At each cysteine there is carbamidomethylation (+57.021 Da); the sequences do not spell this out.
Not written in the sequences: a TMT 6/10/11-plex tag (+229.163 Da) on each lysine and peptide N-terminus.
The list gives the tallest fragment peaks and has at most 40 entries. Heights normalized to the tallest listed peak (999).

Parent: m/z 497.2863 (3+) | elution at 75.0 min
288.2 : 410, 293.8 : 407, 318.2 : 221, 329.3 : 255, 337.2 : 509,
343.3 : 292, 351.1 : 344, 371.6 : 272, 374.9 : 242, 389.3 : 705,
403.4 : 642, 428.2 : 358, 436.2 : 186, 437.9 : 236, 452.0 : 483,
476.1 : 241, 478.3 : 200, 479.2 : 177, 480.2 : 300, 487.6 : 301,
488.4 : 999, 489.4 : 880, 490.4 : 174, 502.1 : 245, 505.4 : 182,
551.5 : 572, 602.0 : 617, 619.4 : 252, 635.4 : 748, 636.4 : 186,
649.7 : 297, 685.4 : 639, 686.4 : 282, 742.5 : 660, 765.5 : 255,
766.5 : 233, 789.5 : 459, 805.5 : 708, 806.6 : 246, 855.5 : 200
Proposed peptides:
1. AGMPVGLM(+15.99)VTLR: 0.99
Elemental formula: C62[13C]4H117N16[15N]O17S2
Monoisotopic mass: 1488.8359 Da
Precursor mass error: +0.8 ppm
From protein: Large ribosomal subunit protein uL5 (rplE, Q31L19)
Residues: 80-91
Species: Synechococcus elongatus
Observed mass: 1488.837 Da
Residues whose order the peaks leave open: A1-V5, L11-R12
Annotated peaks: 488.4: y4 | 635.4: y5 | 805.5: y7 | 389.3: y3 | 742.5: b6 | 403.4: y7^2+ | 685.4: b5 | 602.0: b10^2+ | 551.5: b9^2+ | 288.2: y2 | 428.2: b7^2+ | 686.4: b5 13C | 371.6: b6^2+ | 806.6: y7 13C | 502.1: b8^2+ | 374.9: y6^2+ | 855.5: b7 | 636.4: y5 13C

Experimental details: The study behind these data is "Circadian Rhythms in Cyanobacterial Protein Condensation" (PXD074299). Organism: Synechococcus elongatus PCC 7942 = FACHB-805. Pellet and supernatant proteins chloroform-methanol extracted, trypsin digested, TMT labelled and fractionated; nano C18 Reprosil column, 180 min ACN gradient, Orbitrap Fusion Lumos DDA top20 HCD. Experimental condition: strain: PCC 7942; time: dusk; extract: soluble supernatant fraction. Digested with trypsin. Measured on Orbitrap Fusion Lumos (CID). The fragment scans are low resolution (about ±0.5 m/z).